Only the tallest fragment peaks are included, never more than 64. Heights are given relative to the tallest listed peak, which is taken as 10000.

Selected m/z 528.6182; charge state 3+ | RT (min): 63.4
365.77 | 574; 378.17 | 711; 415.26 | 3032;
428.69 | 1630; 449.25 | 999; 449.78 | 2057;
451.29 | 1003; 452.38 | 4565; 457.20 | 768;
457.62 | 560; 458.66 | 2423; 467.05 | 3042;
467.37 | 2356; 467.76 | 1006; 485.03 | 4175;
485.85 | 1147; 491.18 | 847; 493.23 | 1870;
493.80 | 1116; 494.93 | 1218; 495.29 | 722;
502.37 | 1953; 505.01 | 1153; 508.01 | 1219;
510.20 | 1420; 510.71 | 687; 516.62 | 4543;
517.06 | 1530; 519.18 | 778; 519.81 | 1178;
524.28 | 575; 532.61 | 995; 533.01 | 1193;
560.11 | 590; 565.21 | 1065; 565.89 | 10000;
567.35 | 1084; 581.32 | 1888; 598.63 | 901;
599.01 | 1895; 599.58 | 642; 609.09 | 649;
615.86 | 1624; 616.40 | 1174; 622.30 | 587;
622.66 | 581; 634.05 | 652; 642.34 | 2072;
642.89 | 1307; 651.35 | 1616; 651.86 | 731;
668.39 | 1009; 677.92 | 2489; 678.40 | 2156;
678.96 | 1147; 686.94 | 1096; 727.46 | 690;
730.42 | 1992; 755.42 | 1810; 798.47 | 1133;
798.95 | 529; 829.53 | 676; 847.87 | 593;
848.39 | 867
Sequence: (tmtpro)-YVYVSSGSVYR 90%
PTMs: a TMTpro tag on the N-terminus
Molecular formula: C67[13C]7H111N15[15N]2O21
Monoisotopic mass: 1582.8316 Da
Precursor error: +0.7 ppm
Intensity explained: 15%
Bond coverage: 6 of 10
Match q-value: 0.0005
Neutral mass: 1582.833 Da
Peak assignments:
y7++	378.17
b4++	415.26
b6++	502.37
y4	524.28
b2	567.35
y5	581.32
y6	668.39
b3	730.42
y7	755.42
b4	829.53

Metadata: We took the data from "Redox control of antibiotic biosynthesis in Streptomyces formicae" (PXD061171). Sample: Streptomyces formicae. The sample: material: whole-cell biomass; medium: SFM agar; time: 5 days growth. Protein digestion was performed with trypsin. Spectra were recorded on Orbitrap Eclipse using CID fragmentation. Low-resolution MS/MS; allow 0.5 m/z on fragment masses.